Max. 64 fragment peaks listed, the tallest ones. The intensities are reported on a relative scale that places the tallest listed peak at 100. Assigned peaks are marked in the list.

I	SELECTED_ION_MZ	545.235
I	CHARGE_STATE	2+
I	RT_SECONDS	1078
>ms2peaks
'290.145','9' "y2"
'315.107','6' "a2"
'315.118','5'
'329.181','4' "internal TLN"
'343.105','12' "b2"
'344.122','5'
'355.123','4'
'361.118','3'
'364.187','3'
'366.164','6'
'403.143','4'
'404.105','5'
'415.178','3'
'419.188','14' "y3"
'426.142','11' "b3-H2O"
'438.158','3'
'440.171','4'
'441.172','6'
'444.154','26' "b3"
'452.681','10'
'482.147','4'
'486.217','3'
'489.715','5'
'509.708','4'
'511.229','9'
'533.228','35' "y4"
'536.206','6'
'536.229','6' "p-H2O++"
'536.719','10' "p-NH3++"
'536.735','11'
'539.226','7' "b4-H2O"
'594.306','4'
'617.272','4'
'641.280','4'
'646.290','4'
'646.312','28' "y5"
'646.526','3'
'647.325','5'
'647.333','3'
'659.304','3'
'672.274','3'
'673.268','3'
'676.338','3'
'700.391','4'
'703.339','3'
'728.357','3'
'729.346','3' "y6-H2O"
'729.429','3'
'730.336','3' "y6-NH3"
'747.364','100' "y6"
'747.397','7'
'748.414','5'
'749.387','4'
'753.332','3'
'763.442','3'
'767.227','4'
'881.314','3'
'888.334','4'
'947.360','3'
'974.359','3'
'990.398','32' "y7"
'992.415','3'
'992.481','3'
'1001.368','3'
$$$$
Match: VY(ph)TLNEDR
Posterior probability: 0.99
Mods: phosphorylation on Y2; Elemental formula: C43H69N12O19P; Calculated monoisotopic mass: 1088.4540 Da; Matched intensity: 60%; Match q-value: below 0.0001; Measured neutral mass: 1088.455 Da; Order taken from the database: D7-R8

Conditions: Sample: Homo sapiens. Conditions of this sample: strain: HEK293T; material: cell lysate; extract: TiO2 phosphopeptide enrichment. Digest: trypsin.